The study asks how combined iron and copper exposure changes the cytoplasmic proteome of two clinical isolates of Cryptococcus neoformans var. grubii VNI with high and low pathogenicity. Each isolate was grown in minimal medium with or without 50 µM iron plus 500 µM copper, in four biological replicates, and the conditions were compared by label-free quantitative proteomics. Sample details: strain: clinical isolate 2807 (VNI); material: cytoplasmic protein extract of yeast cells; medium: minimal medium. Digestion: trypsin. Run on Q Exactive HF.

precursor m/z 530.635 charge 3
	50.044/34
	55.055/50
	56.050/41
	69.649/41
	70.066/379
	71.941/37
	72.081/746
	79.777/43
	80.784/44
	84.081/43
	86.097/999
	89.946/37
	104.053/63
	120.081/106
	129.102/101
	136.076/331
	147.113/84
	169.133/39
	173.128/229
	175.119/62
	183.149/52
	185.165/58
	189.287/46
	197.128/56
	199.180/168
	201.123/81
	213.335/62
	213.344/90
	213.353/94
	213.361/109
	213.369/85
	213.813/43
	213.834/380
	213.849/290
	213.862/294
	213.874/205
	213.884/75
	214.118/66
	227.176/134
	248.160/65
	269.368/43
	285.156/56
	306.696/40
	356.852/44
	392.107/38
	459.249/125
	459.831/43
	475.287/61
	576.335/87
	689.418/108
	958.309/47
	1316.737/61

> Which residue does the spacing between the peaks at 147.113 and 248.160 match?
Delta = 101.047; match: threonine (T) (residue mass 101.048).

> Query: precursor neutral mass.
(m/z − 1.00728) × 3 = 1588.883 Da.

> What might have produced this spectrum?
VNALSPGYVLTNLTK
Confidence in the match: 99%
Competing matches: none found

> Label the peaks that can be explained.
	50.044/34 unknown
	55.055/50 unknown
	56.050/41 unknown
	69.649/41 unknown
	70.066/379 Imm-P
	71.941/37 unknown
	72.081/746 Imm-V
	79.777/43 unknown
	80.784/44 unknown
	84.081/43 Imm-K-NH3
	86.097/999 Imm-L/I
	89.946/37 unknown
	104.053/63 unknown
	120.081/106 unknown
	129.102/101 y1-H2O
	136.076/331 Imm-Y
	147.113/84 y1
	169.133/39 unknown
	173.128/229 int LS-CO
	175.119/62 unknown
	183.149/52 unknown
	185.165/58 unknown
	189.287/46 unknown
	197.128/56 unknown
	199.180/168 unknown
	201.123/81 int LS
	213.335/62 unknown
	213.344/90 unknown
	213.353/94 unknown
	213.361/109 unknown
	213.369/85 unknown
	213.813/43 unknown
	213.834/380 unknown
	213.849/290 unknown
	213.862/294 unknown
	213.874/205 unknown
	213.884/75 unknown
	214.118/66 b2
	227.176/134 unknown
	248.160/65 y2
	269.368/43 unknown
	285.156/56 b3
	306.696/40 unknown
	356.852/44 unknown
	392.107/38 unknown
	459.249/125 unknown
	459.831/43 unknown
	475.287/61 y4
	576.335/87 y5
	689.418/108 y6
	958.309/47 unknown
	1316.737/61 unknown